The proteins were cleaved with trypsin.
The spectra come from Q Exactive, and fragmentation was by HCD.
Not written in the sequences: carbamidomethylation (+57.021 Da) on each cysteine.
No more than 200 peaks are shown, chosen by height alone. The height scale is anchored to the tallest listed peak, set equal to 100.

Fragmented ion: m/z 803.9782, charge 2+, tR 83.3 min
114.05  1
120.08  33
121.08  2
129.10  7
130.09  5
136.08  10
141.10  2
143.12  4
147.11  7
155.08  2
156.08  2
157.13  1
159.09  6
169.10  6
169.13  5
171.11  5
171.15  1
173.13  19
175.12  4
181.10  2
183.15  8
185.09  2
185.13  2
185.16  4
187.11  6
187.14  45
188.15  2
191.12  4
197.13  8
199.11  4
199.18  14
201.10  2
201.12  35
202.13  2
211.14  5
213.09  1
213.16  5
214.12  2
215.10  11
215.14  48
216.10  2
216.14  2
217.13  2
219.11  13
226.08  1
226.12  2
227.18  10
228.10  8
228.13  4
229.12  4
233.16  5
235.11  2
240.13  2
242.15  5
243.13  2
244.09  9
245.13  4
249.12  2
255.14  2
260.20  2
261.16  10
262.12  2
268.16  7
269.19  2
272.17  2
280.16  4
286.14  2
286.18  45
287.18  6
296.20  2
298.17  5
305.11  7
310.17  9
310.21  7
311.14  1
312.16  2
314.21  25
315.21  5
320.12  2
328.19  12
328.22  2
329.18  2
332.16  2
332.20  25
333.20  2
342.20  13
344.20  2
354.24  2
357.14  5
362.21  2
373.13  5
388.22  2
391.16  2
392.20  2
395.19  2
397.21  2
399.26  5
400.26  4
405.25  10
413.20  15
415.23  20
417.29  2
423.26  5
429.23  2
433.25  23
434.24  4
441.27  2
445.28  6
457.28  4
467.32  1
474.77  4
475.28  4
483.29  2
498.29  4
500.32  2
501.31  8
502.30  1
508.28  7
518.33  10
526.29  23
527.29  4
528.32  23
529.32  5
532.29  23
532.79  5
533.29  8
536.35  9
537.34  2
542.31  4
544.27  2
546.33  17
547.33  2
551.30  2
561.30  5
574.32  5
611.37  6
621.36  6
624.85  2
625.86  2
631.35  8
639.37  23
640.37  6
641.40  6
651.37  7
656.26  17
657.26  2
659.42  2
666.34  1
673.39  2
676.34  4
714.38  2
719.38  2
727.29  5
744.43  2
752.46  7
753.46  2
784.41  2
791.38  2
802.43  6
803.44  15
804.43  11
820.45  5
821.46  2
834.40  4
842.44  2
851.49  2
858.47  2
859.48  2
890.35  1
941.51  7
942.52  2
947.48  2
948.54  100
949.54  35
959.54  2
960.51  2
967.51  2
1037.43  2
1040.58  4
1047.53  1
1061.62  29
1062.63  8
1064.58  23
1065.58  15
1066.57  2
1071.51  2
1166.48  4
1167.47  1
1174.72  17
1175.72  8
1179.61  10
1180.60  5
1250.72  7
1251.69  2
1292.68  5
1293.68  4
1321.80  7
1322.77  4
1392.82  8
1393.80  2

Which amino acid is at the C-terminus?
Lysine, K.

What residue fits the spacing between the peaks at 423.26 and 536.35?
The gap amounts to 113.09; the matching residue is leucine or isoleucine (L/I) at residue mass 113.08.

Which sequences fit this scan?
TLAFLIPTVDLIYK - 99%

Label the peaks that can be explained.
120.08: imm(F)
121.08: imm(F) 13C
129.10: y1-18
130.09: y1-17
136.08: imm(Y)
147.11: y1
157.13: int(LA-28)
171.11: int(PT-28)
173.13: int(TV-28)
181.10: int(PT-18)
183.15: int(IP-28)
185.13: int(LA)
187.11: int(VD-28)
187.14: a2
188.15: a2 13C
191.12: int(AF-28)
197.13: b2-18
199.11: int(PT)
199.18: int(LI-28)
201.12: int(TV)
202.13: int(TV) 13C
211.14: int(IP)
215.10: int(VD)
215.14: b2
216.14: b2 13C
219.11: int(AF)
227.18: int(LI)
229.12: int(DL)
233.16: int(FL-28)
261.16: int(FL)
268.16: b3-18
280.16: int(PTV-18)
286.18: b3
298.17: int(PTV)
310.17: y2
328.19: int(VDL)
332.20: int(LAF)
333.20: int(LAF) 13C
342.20: int(DLI)
405.25: y3-18
413.20: int(PTVD)
415.23: b4-18
423.26: y3
429.23: int(TVDL)
433.25: b4
434.24: b4 13C
441.27: int(VDLI)
445.28: int(LAFL)
474.77: y8(2+)
518.33: y4-18
526.29: int(PTVDL)
527.29: int(PTVDL) 13C
528.32: b5-18
529.32: b5-18 13C
536.35: y4
537.34: y4 13C
546.33: b5
547.33: b5 13C
639.37: int(PTVDLI)
640.37: int(PTVDLI) 13C
641.40: b6-18
651.37: y5
659.42: b6
851.49: y7
948.54: y8
949.54: y8 13C
1061.62: y9
1062.63: y9 13C
1174.72: y10
1175.72: y10 13C
1392.82: y12

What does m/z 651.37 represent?
The ion at m/z 651.37 is y5, corresponding to the last 5 residues (DLIYK), charge 1+.

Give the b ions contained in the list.
b2, b3, b4, b5 and b6.

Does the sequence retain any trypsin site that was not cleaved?
No missed sites.

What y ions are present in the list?
y1, y2, y3, y4, y5, y7, y8, y9, y10 and y12.